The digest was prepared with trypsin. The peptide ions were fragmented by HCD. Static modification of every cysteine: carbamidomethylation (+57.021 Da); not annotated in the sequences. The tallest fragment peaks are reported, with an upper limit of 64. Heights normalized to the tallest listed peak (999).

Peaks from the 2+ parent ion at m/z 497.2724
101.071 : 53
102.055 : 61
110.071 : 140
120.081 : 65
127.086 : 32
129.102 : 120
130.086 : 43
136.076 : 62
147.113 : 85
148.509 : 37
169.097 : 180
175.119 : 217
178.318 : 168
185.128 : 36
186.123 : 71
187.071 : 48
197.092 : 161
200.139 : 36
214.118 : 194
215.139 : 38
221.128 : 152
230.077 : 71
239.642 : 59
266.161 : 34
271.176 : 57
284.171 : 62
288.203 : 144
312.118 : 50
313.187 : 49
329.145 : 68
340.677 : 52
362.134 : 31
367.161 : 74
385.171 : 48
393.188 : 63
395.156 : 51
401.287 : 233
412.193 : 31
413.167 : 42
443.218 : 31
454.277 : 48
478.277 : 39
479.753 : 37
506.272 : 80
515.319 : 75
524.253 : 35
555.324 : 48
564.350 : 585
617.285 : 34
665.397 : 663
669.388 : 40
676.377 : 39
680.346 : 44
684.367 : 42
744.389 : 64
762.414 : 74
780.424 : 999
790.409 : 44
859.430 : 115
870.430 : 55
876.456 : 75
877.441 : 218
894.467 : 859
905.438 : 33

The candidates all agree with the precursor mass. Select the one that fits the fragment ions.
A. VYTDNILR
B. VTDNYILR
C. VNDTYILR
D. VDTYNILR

C.

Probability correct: 99%
Fragment ions:
175.119: y1
288.203: y2
401.287: y3
564.350: y4
665.397: y5
780.424: y6
894.467: y7
214.118: b2
329.145: b3
271.176: y2-NH3
762.414: y6-H2O
876.456: y7-H2O
877.441: y7-NH3
197.092: b2-NH3
312.118: b3-NH3
413.167: b4-NH3
186.123: a2
230.077: int. ND
136.076: Imm-Y